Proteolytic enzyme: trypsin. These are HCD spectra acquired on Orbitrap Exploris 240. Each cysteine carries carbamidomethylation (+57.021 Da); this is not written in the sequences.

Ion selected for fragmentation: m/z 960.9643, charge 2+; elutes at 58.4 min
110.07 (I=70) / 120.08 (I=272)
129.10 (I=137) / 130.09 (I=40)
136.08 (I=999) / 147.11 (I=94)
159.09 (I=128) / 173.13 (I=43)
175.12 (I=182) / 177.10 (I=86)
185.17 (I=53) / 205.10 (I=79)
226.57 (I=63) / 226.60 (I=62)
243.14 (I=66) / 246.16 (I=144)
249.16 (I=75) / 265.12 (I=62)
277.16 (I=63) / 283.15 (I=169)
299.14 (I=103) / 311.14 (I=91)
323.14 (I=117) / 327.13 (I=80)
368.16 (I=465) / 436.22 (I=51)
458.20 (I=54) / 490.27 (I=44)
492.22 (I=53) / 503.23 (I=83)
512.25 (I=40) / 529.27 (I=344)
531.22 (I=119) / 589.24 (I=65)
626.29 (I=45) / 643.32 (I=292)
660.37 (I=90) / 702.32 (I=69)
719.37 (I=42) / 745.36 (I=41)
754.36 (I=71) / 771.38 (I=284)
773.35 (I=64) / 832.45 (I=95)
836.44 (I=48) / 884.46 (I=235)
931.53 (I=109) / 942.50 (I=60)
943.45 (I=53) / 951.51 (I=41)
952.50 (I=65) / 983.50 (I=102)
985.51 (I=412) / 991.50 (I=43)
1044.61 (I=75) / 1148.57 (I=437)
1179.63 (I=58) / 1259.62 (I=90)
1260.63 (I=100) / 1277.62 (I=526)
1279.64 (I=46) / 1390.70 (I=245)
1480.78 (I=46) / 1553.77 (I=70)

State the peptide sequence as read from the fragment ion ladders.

In neutral form, the 2+ precursor at m/z 960.9643 has a mass of 1919.914 Da.

y series read C-terminus first; origin at water plus a proton (19.018):
y1 175.12: +156.10 = R
y2 246.16: +71.04 = A
y? 529.27: +283.11 = a gap, left open
y? 643.32: +114.05 = N
y? 771.38: +128.06 = Q
y? 884.46: +113.08 = L/I
y? 985.51: +101.05 = T
y? 1148.57: +163.06 = Y
y? 1277.62: +129.05 = E
y? 1390.70: +113.08 = L/I
y? 1553.77: +163.07 = Y
From the end of the y ladder to the whole peptide (MH+): 367.15 = a gap, left open

b series, read from the N-terminus, beginning at a proton (1.007):
b2 205.10: +204.09 = a gap that could be F + G
b3 368.16: +163.06 = Y
b4 531.22: +163.06 = Y
b6 773.35: +242.13 = a gap that could be E + L/I, or K + N

Reading, N- to C-terminus: <gap 204.09>YYLEYTLQN<gap 283.11>AR (unresolved stretches are given as masses). I and L are not distinguished.

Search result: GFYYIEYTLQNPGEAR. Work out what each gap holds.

204.09 = GF (calculated 204.090)
283.11 = PGE (calculated 283.117)
The whole peptide comes to 1919.905 Da, against 1919.914 measured.

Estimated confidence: confident, 99%
Matched peaks: 136.08 [Imm-Y] | 1277.62 [y11] | 368.16 [b3] | 1148.57 [y10] | 985.51 [y9] | 529.27 [y5] | 643.32 [y6] | 771.38 [y7] | 120.08 [Imm-F] | 1390.70 [y12] | 884.46 [y8] | 175.12 [y1] | 283.15 [internal FY-CO] | 246.16 [y2] | 531.22 [b4] | 299.14 [internal YY-CO] | 1260.63 [y11-H2O M+1] | 311.14 [internal FY] | 1259.62 [y11-H2O] | 177.10 [a2] | 503.23 [a4] | 327.13 [internal YY] | 205.10 [b2] | 249.16 [internal YI-CO] | 1553.77 [y13] | 243.14 [internal IE] | 773.35 [b6] | 277.16 [internal YI] | 265.12 [internal YT] | 626.29 [b5-H2O] | 745.36 [a6] | 512.25 [y5-NH3]